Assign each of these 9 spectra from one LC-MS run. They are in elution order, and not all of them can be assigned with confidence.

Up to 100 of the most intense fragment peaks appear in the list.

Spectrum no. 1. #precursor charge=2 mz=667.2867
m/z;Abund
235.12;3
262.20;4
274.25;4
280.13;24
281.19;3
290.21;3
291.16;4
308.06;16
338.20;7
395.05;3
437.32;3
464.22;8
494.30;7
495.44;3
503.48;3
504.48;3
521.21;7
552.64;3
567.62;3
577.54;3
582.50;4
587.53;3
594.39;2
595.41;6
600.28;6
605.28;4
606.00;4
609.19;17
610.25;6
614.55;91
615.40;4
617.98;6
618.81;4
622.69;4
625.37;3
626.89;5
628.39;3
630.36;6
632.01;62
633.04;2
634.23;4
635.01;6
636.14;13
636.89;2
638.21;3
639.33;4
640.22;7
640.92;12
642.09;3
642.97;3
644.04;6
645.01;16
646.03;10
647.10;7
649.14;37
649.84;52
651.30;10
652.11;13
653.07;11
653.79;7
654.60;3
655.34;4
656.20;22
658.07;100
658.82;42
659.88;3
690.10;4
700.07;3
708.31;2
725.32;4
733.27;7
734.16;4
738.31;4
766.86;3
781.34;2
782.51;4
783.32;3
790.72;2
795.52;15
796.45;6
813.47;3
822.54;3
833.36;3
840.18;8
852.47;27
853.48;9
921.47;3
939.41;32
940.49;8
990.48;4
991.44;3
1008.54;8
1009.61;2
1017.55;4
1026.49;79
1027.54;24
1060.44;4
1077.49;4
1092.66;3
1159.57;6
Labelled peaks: 274.25 y_2, 280.13 a_2, 290.21 b_2-H2O, 308.06 b_2, 395.05 b_3, 437.32 y_3, 464.22 b_4-H2O, 494.30 y_4, 495.44 y_4 iso1, 521.21 b_5-H2O, 609.19 y_5, 610.25 y_5 iso1, 658.07 precursor-H2O²⁺, 725.32 b_7, 738.31 y_6, 795.52 y_7, 796.45 y_7 iso1, 840.18 b_8, 852.47 y_8, 853.48 y_8 iso1, 921.47 y_9-H2O, 939.41 y_9, 940.49 y_9 iso1, 1008.54 y_10-H2O, 1009.61 y_10-H2O iso1, 1026.49 y_10, 1027.54 y_10 iso1, 1060.44 b_10, 1159.57 b_11
Best match: [+57.0215]-SYSSGGEDGYVR
Confidence: 65%
Close rivals: something unlisted - 35%

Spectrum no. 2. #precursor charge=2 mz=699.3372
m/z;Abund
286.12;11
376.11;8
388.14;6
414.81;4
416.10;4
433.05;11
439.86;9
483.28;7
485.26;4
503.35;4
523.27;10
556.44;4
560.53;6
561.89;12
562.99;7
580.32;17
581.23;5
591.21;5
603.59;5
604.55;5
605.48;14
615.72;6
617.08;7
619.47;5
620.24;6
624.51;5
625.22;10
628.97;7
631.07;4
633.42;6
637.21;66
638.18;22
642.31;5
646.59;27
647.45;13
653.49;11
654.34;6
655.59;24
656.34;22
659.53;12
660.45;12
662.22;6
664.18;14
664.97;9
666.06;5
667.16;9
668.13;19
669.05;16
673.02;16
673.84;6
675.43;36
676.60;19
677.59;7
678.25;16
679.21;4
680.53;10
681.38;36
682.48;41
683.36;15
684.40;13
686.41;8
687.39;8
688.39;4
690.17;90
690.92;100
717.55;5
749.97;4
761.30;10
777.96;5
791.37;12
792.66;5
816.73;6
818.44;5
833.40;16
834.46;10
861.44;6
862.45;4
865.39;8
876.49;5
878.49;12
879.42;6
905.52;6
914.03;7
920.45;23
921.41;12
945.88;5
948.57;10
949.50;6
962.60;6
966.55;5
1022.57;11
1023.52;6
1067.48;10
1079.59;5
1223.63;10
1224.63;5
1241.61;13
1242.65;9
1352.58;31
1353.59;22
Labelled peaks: 286.12 y_2-NH3, 376.11 b_3-NH3, 503.35 y_9²⁺, 620.24 y_5, 690.17 precursor-H2O²⁺, 761.30 b_7-NH3, 791.37 y_7, 865.39 b_8, 966.55 b_9, 1223.63 b_11, 1224.63 b_11 iso1
Best match: YNDTLNGSTEKR
Confidence: 80%
Close rivals: something unlisted - 20%

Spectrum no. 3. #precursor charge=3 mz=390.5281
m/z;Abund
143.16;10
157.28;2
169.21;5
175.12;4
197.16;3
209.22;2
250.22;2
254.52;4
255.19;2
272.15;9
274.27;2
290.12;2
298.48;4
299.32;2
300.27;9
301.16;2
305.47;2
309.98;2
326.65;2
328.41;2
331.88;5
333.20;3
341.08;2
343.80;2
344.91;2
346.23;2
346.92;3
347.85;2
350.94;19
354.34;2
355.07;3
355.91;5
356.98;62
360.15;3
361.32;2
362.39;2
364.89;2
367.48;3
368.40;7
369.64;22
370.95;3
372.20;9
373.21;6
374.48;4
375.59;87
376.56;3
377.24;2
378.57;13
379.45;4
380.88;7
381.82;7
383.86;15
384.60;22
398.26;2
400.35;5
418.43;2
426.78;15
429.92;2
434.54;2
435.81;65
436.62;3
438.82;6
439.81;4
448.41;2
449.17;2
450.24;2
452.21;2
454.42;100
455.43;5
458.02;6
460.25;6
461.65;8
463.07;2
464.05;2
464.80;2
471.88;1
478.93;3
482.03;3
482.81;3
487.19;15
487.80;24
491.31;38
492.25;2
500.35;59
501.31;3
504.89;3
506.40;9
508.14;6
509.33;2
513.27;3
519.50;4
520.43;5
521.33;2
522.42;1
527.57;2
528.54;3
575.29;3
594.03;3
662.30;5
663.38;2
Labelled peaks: 143.16 a_1, 175.12 y_1, 272.15 a_2, 274.27 y_2, 300.27 b_2, 384.60 precursor-H2O³⁺, 426.78 y_7-H2O²⁺, 435.81 y_7²⁺, 460.25 y_3, 500.35 y_8²⁺, 575.29 y_4, 662.30 y_5, 663.38 y_5 iso1
Best match: [+57.0215]-LEAHSDWVR
Confidence: 65%
Close rivals: LE[+57.0215]AHSDWVR - 5%; something unlisted - 30%

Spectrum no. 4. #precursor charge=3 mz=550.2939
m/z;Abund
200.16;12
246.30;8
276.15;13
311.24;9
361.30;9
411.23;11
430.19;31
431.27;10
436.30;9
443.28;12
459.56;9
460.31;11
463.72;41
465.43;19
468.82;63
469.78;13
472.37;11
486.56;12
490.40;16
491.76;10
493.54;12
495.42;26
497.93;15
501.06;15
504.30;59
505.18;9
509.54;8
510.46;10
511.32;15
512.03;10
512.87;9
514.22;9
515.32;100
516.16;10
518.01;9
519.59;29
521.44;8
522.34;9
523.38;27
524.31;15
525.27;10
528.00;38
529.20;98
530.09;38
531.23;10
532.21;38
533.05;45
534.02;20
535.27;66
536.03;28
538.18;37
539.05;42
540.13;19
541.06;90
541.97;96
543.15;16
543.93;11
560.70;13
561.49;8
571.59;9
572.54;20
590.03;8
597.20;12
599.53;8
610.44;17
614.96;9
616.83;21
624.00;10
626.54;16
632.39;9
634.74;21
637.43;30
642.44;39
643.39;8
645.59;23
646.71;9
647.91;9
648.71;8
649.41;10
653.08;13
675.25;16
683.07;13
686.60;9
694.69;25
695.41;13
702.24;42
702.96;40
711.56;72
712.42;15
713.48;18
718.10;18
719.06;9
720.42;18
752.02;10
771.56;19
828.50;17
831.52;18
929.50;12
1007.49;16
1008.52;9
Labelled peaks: 361.30 y_3, 521.44 b_9-H2O²⁺, 522.34 y_9²⁺, 694.69 b_12²⁺, 831.52 y_7
Best match: [+57.0215]-EATC[+57.0215]SLVLKTQVSR
Confidence: 35%
Close rivals: something unlisted - 65%

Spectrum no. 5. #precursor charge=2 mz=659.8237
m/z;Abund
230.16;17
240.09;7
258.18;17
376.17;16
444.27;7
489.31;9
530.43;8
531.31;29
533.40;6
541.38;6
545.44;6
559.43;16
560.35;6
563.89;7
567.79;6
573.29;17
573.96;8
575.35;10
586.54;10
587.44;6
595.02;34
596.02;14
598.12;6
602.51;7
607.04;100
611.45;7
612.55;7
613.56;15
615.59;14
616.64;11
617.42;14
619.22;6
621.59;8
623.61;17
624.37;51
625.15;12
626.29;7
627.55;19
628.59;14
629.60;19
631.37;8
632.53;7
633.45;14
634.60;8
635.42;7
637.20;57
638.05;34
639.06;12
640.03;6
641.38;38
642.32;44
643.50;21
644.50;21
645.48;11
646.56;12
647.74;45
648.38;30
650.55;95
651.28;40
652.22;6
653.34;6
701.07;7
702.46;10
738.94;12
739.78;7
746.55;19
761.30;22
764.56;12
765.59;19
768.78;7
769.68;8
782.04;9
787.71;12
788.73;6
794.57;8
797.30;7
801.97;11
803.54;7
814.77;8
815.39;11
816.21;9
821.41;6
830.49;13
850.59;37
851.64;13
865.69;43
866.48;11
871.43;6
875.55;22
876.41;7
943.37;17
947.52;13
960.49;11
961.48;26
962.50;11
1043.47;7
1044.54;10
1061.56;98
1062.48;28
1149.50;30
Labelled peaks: 230.16 a_2, 240.09 b_2-H2O, 258.18 b_2, 376.17 y_3, 444.27 b_3, 489.31 y_4, 531.31 y_8²⁺, 573.29 b_4, 617.42 y_5, 650.55 precursor-H2O²⁺, 702.46 b_5, 746.55 y_6, 830.49 b_6, 875.55 y_7, 876.41 y_7 iso1, 943.37 b_7, 1043.47 y_8-H2O, 1061.56 y_8, 1062.48 y_8 iso1
Best match: [+57.0215]-SIWEEQINSR
Confidence: 60%
Close rivals: something unlisted - 40%

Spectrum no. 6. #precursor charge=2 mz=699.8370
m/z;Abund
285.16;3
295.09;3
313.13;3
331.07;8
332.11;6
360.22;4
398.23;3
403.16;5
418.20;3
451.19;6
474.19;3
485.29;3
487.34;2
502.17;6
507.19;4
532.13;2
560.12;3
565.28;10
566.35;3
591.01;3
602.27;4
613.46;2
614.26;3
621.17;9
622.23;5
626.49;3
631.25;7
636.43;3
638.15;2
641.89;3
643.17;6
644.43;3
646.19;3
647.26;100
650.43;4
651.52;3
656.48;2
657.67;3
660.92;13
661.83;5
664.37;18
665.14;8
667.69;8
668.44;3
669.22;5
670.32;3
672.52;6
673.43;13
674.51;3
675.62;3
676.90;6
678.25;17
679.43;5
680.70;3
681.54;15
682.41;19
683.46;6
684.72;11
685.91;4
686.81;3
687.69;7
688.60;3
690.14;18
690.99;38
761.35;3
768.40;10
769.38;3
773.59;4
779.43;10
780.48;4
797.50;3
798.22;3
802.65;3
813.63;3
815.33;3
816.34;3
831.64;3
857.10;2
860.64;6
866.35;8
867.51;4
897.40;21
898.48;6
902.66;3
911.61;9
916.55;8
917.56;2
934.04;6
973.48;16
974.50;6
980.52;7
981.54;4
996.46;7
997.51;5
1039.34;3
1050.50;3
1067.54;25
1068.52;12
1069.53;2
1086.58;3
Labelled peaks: 313.13 b_3-H2O, 331.07 b_3, 418.20 b_4, 451.19 y_3, 532.13 b_5, 602.27 b_6-NH3, 690.99 precursor-H2O²⁺, 815.33 b_8-H2O, 816.34 b_8-NH3, 1050.50 y_9-H2O
Best match: C[+57.0215]GLSNSTLN[+0.9840]YLR
Confidence: 45%
Close rivals: C[+57.0215]GLSN[+0.9840]STLNYLR - 35%; C[+57.0215]GLSNSTLNYLR selected as M+1 - 5%; something unlisted - 15%

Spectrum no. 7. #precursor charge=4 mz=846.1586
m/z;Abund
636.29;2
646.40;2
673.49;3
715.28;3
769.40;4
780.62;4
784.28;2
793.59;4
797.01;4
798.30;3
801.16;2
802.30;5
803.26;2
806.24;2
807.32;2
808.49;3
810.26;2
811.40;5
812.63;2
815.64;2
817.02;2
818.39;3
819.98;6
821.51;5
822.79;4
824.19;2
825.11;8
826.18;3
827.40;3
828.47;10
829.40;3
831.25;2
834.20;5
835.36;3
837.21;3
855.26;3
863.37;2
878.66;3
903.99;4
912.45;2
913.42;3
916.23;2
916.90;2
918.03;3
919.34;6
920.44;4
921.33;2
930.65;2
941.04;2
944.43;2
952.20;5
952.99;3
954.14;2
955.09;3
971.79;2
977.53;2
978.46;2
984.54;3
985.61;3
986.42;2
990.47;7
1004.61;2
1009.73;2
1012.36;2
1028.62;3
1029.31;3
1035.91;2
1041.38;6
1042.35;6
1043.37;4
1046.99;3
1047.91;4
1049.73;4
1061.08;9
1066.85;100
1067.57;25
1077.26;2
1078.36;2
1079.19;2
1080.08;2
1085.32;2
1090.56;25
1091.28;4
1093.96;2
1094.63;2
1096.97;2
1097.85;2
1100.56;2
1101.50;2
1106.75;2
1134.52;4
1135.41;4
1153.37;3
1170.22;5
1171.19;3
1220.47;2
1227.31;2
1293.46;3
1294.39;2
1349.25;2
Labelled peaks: 802.30 y_7, 803.26 y_7 iso1, 1100.56 y_10, 1101.50 y_10 iso1
Best match: LAGGNDVGIFVAGIQEGTSAEQEGLQEGDQILK with a calcium ion in place of two protons (+37.947 Da) (unlocalised)
Confidence: 40%
Close rivals: something unlisted - 60%

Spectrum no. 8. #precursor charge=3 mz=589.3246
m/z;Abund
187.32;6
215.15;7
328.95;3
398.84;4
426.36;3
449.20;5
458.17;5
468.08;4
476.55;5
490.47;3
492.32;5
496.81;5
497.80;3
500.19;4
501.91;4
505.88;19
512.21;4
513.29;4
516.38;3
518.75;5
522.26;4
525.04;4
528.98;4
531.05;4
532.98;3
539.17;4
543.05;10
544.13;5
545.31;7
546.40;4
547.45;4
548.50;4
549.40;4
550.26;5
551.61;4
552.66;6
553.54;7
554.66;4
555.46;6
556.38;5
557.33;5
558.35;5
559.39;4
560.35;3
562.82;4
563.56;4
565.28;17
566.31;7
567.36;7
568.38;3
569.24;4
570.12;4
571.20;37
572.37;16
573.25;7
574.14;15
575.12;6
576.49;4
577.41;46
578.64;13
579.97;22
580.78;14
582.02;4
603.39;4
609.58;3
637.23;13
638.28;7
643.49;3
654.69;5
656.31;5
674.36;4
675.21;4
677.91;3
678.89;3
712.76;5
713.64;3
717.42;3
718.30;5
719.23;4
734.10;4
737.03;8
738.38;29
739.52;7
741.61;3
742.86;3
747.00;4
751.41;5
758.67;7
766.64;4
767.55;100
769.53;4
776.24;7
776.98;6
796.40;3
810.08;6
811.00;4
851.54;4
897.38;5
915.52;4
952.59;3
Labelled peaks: 215.15 b_2, 505.88 b_10-H2O²⁺, 522.26 y_4, 543.05 b_5, 565.28 b_11²⁺, 637.23 y_5, 656.31 b_6, 737.03 b_14²⁺, 738.38 y_6, 739.52 y_6 iso1, 767.55 y_14-H2O²⁺, 915.52 b_9
Best match: TISQLLSATLTDEVFK
Confidence: 99%
Calculated monoisotopic mass: 1764.9509 Da; Peptide ends: one end was not made by the enzyme

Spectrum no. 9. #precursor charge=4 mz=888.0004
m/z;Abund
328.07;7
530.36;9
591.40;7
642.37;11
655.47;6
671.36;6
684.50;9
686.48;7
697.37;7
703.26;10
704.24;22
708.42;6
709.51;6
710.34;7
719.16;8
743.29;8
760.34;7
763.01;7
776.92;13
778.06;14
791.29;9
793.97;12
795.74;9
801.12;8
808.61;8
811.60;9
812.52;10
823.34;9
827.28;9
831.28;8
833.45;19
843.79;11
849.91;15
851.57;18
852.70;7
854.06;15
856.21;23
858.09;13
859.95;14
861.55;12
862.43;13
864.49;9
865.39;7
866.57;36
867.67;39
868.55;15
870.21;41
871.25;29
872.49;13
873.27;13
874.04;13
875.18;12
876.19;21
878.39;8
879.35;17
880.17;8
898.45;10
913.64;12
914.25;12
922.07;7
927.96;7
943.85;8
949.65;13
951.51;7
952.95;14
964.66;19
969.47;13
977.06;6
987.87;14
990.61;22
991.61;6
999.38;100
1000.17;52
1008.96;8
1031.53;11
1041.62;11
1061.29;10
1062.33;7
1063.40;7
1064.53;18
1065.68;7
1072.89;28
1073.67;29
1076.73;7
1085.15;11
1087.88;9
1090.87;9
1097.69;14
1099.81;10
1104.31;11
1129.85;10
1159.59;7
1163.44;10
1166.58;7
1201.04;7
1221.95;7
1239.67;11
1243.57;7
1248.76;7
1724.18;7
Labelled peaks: 642.37 y_10²⁺, 671.36 b_7, 876.19 y_14²⁺, 949.65 y_15²⁺, 999.38 y_16²⁺, 1064.53 b_11-NH3, 1065.68 b_11-NH3 iso1
Best match: SLKGIGDEALPTVLVGVFIEQPTPFLSLFFRR selected as M+2
Confidence: 45%
Close rivals: something unlisted - 55%

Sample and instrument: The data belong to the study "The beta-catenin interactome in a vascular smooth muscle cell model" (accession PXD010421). Taxonomy: Rattus norvegicus. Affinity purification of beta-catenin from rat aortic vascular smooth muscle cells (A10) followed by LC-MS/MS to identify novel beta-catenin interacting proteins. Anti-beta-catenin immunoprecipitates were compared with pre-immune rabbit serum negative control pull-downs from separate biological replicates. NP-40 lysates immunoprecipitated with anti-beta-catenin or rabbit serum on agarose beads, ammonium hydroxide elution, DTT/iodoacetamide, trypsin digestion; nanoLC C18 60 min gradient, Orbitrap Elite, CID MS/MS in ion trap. Sample conditions: strain: A10 (ATCC CRL-1476); material: aortic vascular smooth muscle cells; medium: high glucose DMEM with 10% fetal bovine serum; treatment: rabbit serum control pull-down; extract: immunoprecipitate eluate. The digest was prepared with trypsin. The measurements used LTQ Orbitrap Elite as the mass spectrometer and CID for fragmentation. MS2 resolution: low (0.5 m/z tolerance).